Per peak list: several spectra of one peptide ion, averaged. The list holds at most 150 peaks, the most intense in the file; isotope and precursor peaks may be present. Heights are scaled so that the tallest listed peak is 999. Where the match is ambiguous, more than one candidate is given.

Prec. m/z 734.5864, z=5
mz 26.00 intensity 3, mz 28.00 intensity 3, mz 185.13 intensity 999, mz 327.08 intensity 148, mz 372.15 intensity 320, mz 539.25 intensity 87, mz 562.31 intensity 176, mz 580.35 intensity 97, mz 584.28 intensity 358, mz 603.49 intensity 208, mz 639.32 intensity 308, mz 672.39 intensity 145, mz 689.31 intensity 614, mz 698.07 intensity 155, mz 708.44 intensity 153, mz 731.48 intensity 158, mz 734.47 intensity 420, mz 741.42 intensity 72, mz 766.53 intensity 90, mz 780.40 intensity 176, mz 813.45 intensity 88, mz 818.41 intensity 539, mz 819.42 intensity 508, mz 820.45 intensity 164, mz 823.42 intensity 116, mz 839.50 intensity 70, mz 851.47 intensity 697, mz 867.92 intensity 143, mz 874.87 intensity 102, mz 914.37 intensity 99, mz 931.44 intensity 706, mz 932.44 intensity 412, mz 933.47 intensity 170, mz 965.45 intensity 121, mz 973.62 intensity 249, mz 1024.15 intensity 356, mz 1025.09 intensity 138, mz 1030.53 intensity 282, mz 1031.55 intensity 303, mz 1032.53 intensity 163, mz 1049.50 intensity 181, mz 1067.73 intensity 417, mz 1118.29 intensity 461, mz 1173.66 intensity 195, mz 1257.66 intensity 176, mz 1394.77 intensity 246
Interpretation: LVSFHPVAPTQ(deam)GAQTSTSEVHVHNLVIEQSLVSR [possible, 50%] or LVSFHPVAPTQGAQ(deam)TSTSEVHVHNLVIEQSLVSR [possible, 40%]
Same sequence; the site is what is uncertain.
Explained peaks under the best match:
mz,ion
185.13,a(2)
584.28,b(5)
672.39,y(6)-NH3
689.31,y(6)
698.07,y(12)(2+)
780.40,b(7)
818.41,y(7)
823.42,a(8)
851.47,b(8)
914.37,y(8)-NH3
931.44,y(8)
932.44,y(8) isotope
973.62,y(17)(2+)
1024.15,y(18)(2+)
1030.53,y(9)
1031.55,b(10)-H2O
1032.53,b(10)-H2O isotope
1049.50,b(10)
1067.73,y(19)(2+)
1118.29,y(20)(2+)
1257.66,y(11)
1394.77,y(12)

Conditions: Sampled organism(s): Zea mays. The technique used to fragment the peptides was HCD. Low-resolution MS/MS; allow 0.5 m/z on fragment masses.